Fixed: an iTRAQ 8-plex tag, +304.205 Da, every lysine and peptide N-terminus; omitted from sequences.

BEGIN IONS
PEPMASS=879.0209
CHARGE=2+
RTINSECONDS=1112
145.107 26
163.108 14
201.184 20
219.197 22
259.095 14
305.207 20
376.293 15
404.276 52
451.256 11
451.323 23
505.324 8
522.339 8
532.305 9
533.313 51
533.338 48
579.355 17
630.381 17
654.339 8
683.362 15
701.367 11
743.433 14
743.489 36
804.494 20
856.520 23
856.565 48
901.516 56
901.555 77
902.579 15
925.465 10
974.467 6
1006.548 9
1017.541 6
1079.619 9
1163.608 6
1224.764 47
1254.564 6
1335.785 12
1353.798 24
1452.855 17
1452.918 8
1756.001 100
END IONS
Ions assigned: 451.323 -> y1, 804.494 -> y5, 901.555 -> y6, 1224.764 -> y9, 1353.798 -> y10, 404.276 -> b1, 533.313 -> b2, 630.381 -> b3, 1335.785 -> y10-H2O, 376.293 -> a1, 505.324 -> a2
Putative peptide: VEPLLPPQGAK
How sure: 0.99
Other contenders: none found
Modified residues: only the fixed ones | Molecular formula: C67[13C]14H137N19[15N]2O21 | Error: -24.8 ppm | Explained intensity: 36% | Cleavages seen: 6 of 10 | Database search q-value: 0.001 | Precursor neutral mass: 1756.027 Da | Residues the ladder does not order: P7-A10

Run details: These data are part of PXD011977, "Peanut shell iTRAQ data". Taxonomy: Arachis hypogaea. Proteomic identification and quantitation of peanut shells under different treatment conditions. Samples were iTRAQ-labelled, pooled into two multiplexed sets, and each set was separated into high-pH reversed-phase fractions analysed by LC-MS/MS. Digestion protease: trypsin. Which instrument? TripleTOF 5600.